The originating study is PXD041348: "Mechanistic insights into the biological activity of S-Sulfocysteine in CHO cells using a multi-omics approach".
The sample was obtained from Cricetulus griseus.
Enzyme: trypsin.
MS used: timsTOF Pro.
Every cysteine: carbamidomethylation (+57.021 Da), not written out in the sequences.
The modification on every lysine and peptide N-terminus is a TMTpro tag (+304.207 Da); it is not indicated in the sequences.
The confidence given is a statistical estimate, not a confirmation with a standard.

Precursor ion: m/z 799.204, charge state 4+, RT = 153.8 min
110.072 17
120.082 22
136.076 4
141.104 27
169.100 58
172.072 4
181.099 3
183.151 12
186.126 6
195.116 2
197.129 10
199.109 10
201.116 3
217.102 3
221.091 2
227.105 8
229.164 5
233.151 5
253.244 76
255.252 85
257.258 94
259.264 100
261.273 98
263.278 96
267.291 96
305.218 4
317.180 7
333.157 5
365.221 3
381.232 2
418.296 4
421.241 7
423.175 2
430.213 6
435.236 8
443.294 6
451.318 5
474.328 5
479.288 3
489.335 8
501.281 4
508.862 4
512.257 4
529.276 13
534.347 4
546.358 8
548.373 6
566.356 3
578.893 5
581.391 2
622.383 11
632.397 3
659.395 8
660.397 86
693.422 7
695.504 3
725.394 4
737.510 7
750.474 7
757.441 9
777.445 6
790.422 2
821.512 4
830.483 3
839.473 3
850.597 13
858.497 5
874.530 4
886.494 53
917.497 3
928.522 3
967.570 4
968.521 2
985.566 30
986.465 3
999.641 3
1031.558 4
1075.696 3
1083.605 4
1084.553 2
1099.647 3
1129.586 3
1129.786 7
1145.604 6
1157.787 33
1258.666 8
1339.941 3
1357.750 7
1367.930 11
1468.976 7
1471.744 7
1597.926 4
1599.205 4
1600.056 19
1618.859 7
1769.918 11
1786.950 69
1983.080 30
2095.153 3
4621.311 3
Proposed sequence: LAGNPEVILPVPAFNVINGGSHAGNK [very high, 99%]
Modified residues: only the fixed ones; Molecular formula: C132[13C]14H235N35[15N]4O40; Bond coverage: 19 of 25; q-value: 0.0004; Observed mass: 3192.787 Da; Order taken from the database: P10-V11, P12-A13, F14-N15, G24-N25
Assignments: 110.072 [imm. H]; 120.082 [imm. F]; 333.157 [int AFN]; 365.221 [int PVPA]; 418.296 [b1]; 451.318 [y1]; 489.335 [b2]; 529.276 [int PAFNV]; 546.358 [b3]; 622.383 [y3]; 660.397 [b4]; 693.422 [y4]; 757.441 [b5]; 830.483 [y5]; 858.497 [a6]; 886.494 [b6]; 917.497 [y6]; 967.570 [b7-H2O]; 968.521 [b7-NH3]; 985.566 [b7]; 1031.558 [y8]; 1145.604 [y9]; 1258.666 [y10]; 1357.750 [y11]; 1618.859 [y13]; 1769.918 [y15-NH3]; 1786.950 [y15]; 1983.080 [y17]